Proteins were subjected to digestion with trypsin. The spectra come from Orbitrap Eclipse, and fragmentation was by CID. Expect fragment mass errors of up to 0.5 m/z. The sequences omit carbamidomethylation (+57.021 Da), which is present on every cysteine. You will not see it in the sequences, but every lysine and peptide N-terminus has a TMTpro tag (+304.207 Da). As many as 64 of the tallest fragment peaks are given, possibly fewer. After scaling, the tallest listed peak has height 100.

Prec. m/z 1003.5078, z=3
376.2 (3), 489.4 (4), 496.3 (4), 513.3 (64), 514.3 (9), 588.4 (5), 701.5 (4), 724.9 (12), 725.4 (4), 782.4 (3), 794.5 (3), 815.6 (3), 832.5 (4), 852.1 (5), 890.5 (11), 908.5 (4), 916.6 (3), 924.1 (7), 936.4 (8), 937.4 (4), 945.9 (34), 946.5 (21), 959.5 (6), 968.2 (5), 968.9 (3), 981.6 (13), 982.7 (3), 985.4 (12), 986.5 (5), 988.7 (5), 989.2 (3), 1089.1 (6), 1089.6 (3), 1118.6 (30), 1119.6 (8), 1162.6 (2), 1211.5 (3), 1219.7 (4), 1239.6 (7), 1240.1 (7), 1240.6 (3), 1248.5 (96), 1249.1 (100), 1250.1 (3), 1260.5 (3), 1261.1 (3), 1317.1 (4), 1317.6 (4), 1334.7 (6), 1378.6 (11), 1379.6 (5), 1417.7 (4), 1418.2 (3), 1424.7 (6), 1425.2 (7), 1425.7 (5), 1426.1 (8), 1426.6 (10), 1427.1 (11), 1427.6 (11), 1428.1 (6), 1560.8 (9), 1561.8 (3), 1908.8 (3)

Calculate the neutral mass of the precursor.
It comes to 3007.502 Da, via (m/z − 1.00728) × 3.

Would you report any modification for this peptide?
No modifications to list.

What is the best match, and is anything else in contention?
ALVLNTSDTPEDRETTEFGDPLQR, probability 99%

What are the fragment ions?
y4 at 513.3, y7 at 832.5, y12 2+ at 724.9, y13 2+ at 782.4, y16 2+ at 945.9, y22 2+ at 1260.5, y23 2+ at 1317.1, b1 at 376.2, b2 at 489.4, b3 at 588.4, b4 at 701.5, b5 at 815.6, b6 at 916.6, b8 at 1118.6, b9 at 1219.7, b12 at 1560.8, b18 2+ at 1162.6, b20 2+ at 1249.1, y4-NH3 at 496.3, b7-H2O at 985.4, b11-H2O at 1427.6, b20-H2O 2+ at 1239.6, y4 13C at 514.3, b8 13C at 1119.6, b12 13C at 1561.8

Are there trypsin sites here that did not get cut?
No cut occurred after R13, so the count is 1.

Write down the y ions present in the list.
y4, y7, y12, y13, y16, y22 and y23.

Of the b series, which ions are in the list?
b1, b2, b3, b4, b5, b6, b8, b9, b12, b18 and b20.

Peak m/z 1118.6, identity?
m/z 1118.6 is labelled b8, which refers to the first 8 residues (ALVLNTSD), charge 1+.